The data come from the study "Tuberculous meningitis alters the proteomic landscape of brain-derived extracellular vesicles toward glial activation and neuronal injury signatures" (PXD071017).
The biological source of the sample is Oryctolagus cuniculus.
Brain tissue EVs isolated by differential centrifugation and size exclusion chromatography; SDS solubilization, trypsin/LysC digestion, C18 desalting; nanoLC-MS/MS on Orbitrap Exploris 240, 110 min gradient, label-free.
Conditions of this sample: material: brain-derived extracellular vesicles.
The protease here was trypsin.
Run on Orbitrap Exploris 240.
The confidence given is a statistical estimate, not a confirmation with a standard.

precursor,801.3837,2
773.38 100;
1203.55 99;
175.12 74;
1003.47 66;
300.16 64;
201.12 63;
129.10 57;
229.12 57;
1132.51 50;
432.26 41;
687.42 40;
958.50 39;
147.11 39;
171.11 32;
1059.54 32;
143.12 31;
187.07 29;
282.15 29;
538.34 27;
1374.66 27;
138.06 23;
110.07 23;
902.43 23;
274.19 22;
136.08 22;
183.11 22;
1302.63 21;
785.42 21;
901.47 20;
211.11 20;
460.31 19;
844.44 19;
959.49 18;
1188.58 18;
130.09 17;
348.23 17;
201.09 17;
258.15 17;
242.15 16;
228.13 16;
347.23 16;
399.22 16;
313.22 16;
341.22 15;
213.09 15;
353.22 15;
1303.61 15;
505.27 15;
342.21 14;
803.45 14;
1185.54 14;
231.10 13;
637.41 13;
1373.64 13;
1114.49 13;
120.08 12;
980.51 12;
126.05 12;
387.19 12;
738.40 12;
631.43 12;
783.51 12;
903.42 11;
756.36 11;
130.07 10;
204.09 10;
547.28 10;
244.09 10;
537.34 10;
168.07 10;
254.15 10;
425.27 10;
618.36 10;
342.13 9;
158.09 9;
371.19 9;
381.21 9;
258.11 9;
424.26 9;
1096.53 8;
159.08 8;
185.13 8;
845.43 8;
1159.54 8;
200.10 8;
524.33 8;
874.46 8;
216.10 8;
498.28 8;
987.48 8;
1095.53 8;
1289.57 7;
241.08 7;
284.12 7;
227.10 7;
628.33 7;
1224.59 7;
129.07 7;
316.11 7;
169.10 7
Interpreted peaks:
mz,ion
175.12,y1 +R
432.26,y4 +SGL
547.28,y5 +D
773.38,y7 +PE
387.19,y7++
902.43,y8 +E
1003.47,y9 +T
1132.51,y10 +E
1203.55,y11 +A
1302.63,y12 +V
1373.64,y13 +A
229.12,b2 +EV
300.16,b3 +A
399.22,b4 +V
158.09,y1-NH3
756.36,y7-NH3
1114.49,y10-H2O
1185.54,y11-H2O
211.11,b2-H2O
282.15,b3-H2O
381.21,b4-H2O
201.12,a2
143.12,internal VA-CO
171.11,internal VA
201.09,internal AE
213.09,internal ET-H2O
227.10,internal EP
231.10,internal ET
242.15,internal AVA
258.15,internal SGL
341.22,internal VAVA
342.13,internal PED
Best candidate: EVAVAETEPEDSGLR
Estimated confidence: confident, 99%
Chemical formula: C66H108N18O28
Share of listed intensity explained: 49%
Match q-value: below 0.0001
Species: Oryctolagus cuniculus
Observed mass: 1600.753 Da
Stretches of unproven order: E1-V2, P9-E10, S12-L14
Probable second peptide in the scan: EVGEETGGPELSGVSR, 2+, precursor 801.88. Ions: y5 505.27, y9 901.47, y10 958.50, y11 1059.54, y14 1374.66